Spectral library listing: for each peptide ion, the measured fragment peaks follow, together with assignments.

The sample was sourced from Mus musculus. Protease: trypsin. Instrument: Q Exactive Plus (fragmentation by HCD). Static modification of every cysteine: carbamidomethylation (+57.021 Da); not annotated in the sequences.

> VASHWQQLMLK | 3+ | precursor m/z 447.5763
97.445 11
101.071 15 immonium Q
104.053 14 immonium M
110.071 39 immonium H
114.091 17
120.081 92
129.102 52 y1-H2O
130.086 28 y1-NH3
136.076 100
143.118 61 a2
147.112 52 y1
157.134 12
159.091 17 immonium W
171.113 26 b2
175.119 29
183.149 16
185.128 31
199.180 29
219.149 12
225.098 38
227.175 10
235.144 14
260.196 25 y2
296.133 14 internal-ASH
303.170 12
348.191 21
359.029 10
361.026 42
365.700 13
391.237 12 y3
441.268 16
512.797 10
514.802 20
541.370 16
542.287 10 y8++
558.354 10
604.355 10
646.346 10
652.407 12
946.513 26 y7
Reliability: high, 99%

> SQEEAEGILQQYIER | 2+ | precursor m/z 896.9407
175.119 33 y1
181.061 13
199.071 13 b2-NH3
201.087 9 internal-EA
216.098 60 b2
223.108 58
241.081 10 internal-EE-H2O
251.103 54
258.108 12 internal-QE
259.092 12 internal-EE
304.162 36 y2
312.118 11 internal-EEA-H2O
328.113 11 b3-NH3
330.129 17 internal-EEA
345.141 29 b3
380.145 49
398.167 12
417.245 20 y3
474.185 13 b4
475.227 16
545.220 9 b5
580.310 24 y4
650.339 9
689.358 19
690.357 21 y5-H2O
708.368 29 y5
802.440 13
836.425 49 y6
902.514 10
949.509 100 y7
1062.595 18 y8
1086.596 12
1087.592 16
1119.617 96 y9
1248.659 60 y10
1298.667 38
1299.669 95
1319.697 50 y11
1448.740 28 y12
1577.789 26 y13
Reliability: high, 99%

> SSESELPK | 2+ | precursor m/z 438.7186
70.066 60 immonium P
72.081 74
74.061 10
84.045 37 immonium E-H2O
84.081 48 immonium K-NH3
86.097 73 immonium L/I
101.071 13
102.055 59 immonium E
110.071 25
115.087 7
116.071 45
129.066 26
129.102 47 y1-H2O
130.086 19 y1-NH3
136.076 20
147.076 64 a2
147.113 39 y1
157.061 14 b2-H2O
158.092 8
173.128 8
175.071 32 b2
175.119 45
185.165 8
189.087 14 internal-SE-CO
199.071 12 internal-SE-H2O
215.139 8
217.082 14 internal-SE
226.155 17 y2-H2O
235.144 7
244.165 100 y2
248.177 8
286.103 11 b3-H2O
346.124 8 internal-ESE
357.249 13 y3
518.198 7
536.208 14
573.323 37 y5
593.267 19
702.365 31 y6
789.389 7
Reliability: high, 99%

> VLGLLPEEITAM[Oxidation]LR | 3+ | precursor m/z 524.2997
110.071 9
120.081 84
129.102 11
136.075 19
171.113 9 internal-LG
175.119 30 y1
185.164 71 a2
197.128 11
199.107 22 internal-PE-CO
201.123 8
213.159 33 b2
227.102 43 internal-PE
259.180 32
270.180 18 b3
284.195 31 internal-LGL
288.204 9 y2
326.172 8
355.270 18 a4
356.144 52 internal-PEE
368.197 9
383.261 31 b4
397.280 10 internal-LGLL
435.238 18 y3
442.277 23 y4-CH4SO
468.354 10 a5
469.229 9 internal-LPEE
496.348 11 b5
506.275 55 y4
543.324 77 y5-CH4SO
607.322 100 y5
646.365 7
647.318 14
656.408 18 y6-CH4SO
720.405 26 y6
760.413 7
785.451 10 y7-CH4SO
849.451 20 y7
851.482 7 b8
1011.536 10
1075.547 8 y9
Reliability: high, 99%